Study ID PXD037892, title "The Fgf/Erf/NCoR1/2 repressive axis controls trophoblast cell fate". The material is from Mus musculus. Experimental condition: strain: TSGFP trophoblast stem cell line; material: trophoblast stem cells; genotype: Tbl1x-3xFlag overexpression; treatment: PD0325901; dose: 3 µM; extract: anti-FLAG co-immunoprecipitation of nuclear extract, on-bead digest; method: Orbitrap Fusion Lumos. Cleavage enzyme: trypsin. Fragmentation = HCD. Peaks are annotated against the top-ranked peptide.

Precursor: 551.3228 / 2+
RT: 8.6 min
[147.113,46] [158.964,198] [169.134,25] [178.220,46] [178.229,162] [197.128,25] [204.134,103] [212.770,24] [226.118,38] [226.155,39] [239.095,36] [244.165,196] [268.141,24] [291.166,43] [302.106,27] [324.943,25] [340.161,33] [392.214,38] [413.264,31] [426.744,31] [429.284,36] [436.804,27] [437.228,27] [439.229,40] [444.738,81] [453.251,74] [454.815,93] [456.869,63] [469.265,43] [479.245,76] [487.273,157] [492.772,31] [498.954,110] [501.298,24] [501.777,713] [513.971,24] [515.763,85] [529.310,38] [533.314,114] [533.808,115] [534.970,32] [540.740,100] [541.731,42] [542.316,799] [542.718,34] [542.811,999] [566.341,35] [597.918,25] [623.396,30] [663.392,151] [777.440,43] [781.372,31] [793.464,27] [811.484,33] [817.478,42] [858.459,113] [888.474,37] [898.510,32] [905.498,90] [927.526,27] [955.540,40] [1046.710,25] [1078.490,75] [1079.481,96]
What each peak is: 147.113 y1; 204.134 y2; 291.166 y3; 392.214 y4; 479.245 y5; 817.478 y8; 413.264 b3; 623.396 b5; 811.484 b7; 898.510 b8; 955.540 b9; 268.141 b2-17; 793.464 b7-18; 469.265 b9-18^2+; 542.316 p-18^2+; 542.811 p-17^2+
Peptide call: QRKPLSTSGK
Match confidence: 99%
Other possibilities: none found
PTMs: none; Monoisotopic mass: 1100.6302 Da; Error: +0.8 ppm; Backbone bonds with an ion: 7 of 9; From protein: Bromodomain-containing protein 3 (Brd3, Q8K2F0); Taxon: Mus musculus; Observed mass: 1100.631 Da; Residues the ladder does not order: Q1-R2, P4-L5
Probable second peptide in the scan: VPQNPHGKPK, 2+, precursor 551.31. Ions: 197.128 b2; 244.165 y2; 429.284 y4; 439.229 b4; 566.341 y5; 663.392 y6; 777.440 y7; 858.459 b8; 905.498 y8